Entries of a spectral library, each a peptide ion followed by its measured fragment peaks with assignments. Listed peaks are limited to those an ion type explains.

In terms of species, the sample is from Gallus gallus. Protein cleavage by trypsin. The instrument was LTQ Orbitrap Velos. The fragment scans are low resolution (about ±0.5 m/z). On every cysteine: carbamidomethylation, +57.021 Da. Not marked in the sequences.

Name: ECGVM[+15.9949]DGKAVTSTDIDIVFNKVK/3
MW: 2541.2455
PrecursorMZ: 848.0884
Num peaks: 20
538.61 22 y9++
575.21 19 b5-H2O
635.46 56 y5
636.53 21 y5 13C
690.34 23 b6-H2O or y12++
734.54 63 y6
735.54 33 y6 13C
740.33 24 y13++
752.15 31 y21+++
805.25 60 y22+++
917.97 25 y17++
962.58 100 y8
963.58 36 y8 13C
975.93 39 y18++
1045.55 47 b10-H2O
1046.61 28 b10-H2O 13C
1049.25 76 y19++
1075.70 35 y9
1190.84 45 y10
1198.92 22 b22++
Confidence: firm, 99%

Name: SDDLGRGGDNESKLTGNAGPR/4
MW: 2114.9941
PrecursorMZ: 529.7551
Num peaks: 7
318.15 4 b3
562.77 47 y17+++
600.53 26 y18+++
633.04 14 y19-H2O+++ or y19-NH3+++
638.82 100 y19+++
677.16 10 y20+++
701.52 3 b7
Confidence: firm, 99%